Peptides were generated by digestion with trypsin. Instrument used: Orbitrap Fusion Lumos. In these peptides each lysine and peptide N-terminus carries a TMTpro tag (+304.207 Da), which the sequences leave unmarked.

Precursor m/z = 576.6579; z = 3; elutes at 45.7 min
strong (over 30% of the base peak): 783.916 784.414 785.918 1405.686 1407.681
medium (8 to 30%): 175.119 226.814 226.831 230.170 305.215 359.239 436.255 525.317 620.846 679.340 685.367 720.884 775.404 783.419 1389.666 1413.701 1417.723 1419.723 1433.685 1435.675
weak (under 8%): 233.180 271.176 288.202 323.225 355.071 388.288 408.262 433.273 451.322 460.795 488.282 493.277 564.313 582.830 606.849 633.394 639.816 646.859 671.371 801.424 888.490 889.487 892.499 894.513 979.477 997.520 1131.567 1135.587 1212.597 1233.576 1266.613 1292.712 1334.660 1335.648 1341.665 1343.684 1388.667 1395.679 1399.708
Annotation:
y1 +R	175.119
y2 +I	288.202
y3 +A	359.239
y4 +E	488.282
y5++ +K	460.795
y6++ +E	525.317
y7++ +D	582.830
y9 +GA	1292.712
y9++	646.859
b1 +M	436.255
b2 +G	493.277
b3 +A	564.313
b4 +D	679.340
b6++ +EK	620.846
b7++ +E	685.367
b8++ +A	720.884
y2-NH3	271.176
a1	408.262
intact tag	305.215
Best match: MGADEKEAIR
How sure: 99%
Not ruled out: none close
Modified residues: only the fixed ones; Elemental formula: C61[13C]14H128N16[15N]4O23S; Precursor mass error: -0.8 ppm; Intensity explained: 26%; Bond coverage: 9 of 9